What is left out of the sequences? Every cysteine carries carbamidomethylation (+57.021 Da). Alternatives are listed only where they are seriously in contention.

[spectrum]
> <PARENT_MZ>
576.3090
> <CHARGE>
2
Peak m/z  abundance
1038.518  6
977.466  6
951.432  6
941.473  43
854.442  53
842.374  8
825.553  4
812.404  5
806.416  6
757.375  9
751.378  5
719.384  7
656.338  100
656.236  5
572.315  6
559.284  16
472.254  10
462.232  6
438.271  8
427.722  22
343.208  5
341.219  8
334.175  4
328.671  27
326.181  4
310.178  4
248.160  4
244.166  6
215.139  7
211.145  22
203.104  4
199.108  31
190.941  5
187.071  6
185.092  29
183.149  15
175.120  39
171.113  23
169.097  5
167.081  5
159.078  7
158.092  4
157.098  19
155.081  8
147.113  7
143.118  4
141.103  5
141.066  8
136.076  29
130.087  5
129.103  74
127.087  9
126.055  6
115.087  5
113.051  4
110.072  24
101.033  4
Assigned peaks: 141.103 = int PA-CO, 157.098 = int PS-CO, 158.092 = y1-NH3, 167.081 = int PS-H2O, 169.097 = int PA, 171.113 = int PT-CO, 175.120 = y1, 183.149 = a2, 185.092 = int PS, 199.108 = int PT, 211.145 = b2, 328.671 = y6++, 427.722 = y8++, 462.232 = y9-H2O++, 472.254 = y4, 559.284 = y5, 656.338 = y6, 757.375 = y7, 854.442 = y8, 941.473 = y9, 1038.518 = y10
Interpretation: IPSPTPSPAER
Reliability: 99%
Mods: none
Molecular formula: C50H82N14O17
Precursor mass error: +4.5 ppm
Source protein: TOR signaling pathway regulator (NCU08268, Q7S8J9)
Residues: 87-97
Taxon: Neurospora crassa
Precursor neutral mass: 1150.603 Da
Residues whose order the peaks leave open: P8-E10

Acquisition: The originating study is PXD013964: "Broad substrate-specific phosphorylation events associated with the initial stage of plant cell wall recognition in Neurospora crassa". This sample is of Neurospora crassa origin. Sample details: strain: FGSC 2489; genotype: wild type; medium: Vogel's salts, pre-grown on 2% sucrose; treatment: cellobiose; dose: 0.5%; time: 2 minute. Cleavage enzyme: trypsin. Which instrument? Q Exactive.